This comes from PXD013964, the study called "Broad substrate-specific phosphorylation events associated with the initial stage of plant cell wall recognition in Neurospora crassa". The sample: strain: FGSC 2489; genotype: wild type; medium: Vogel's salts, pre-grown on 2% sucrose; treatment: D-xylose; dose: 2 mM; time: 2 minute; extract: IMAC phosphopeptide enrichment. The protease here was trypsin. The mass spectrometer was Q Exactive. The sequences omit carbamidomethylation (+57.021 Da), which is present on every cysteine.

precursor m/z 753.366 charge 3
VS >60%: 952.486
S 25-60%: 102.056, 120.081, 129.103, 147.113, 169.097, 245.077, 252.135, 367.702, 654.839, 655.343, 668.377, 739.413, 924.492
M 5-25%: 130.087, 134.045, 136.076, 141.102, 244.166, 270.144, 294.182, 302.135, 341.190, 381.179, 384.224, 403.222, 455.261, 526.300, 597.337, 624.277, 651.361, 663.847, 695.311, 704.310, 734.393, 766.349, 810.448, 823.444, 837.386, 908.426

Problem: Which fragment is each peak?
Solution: [(147.113, "y1 +K"), (244.166, "y2 +P"), (624.277, "y6"), (695.311, "y7 +A"), (766.349, "y8 +A"), (837.386, "y9 +A"), (908.426, "y10 +A"), (341.190, "b3 +RPS"), (651.361, "b7"), (823.444, "b9 +TA"), (952.486, "b10 +E"), (129.103, "y1-H2O"), (130.087, "y1-NH3"), (384.224, "y4-H3PO4"), (455.261, "y5-H3PO4"), (526.300, "y6-H3PO4"), (597.337, "y7-H3PO4"), (668.377, "y8-H3PO4"), (739.413, "y9-H3PO4"), (810.448, "y10-H3PO4"), (734.393, "b8-H2O"), (367.702, "b8-H2O^2"), (403.222, "b9-H2O^2"), (924.492, "a10"), (141.102, "internal PA-CO"), (169.097, "internal PA"), (252.135, "internal PAT-H2O"), (270.144, "internal PAT"), (302.135, "internal TAE"), (102.056, "imm. E")]

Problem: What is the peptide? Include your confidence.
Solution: RPSPAAATAEPATEAAAAAAAS(+79.97)PK (very high)

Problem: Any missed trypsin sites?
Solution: None.

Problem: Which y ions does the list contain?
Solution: y1, y2, y6, y7, y8, y9 and y10.

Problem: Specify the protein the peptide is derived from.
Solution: histone deacetylase (hda-3, Q7SEB0), residues 589 to 612.

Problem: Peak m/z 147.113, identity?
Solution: Ion: y1. m/z: 147.113. Corresponds to the last residue (K), charge 1+.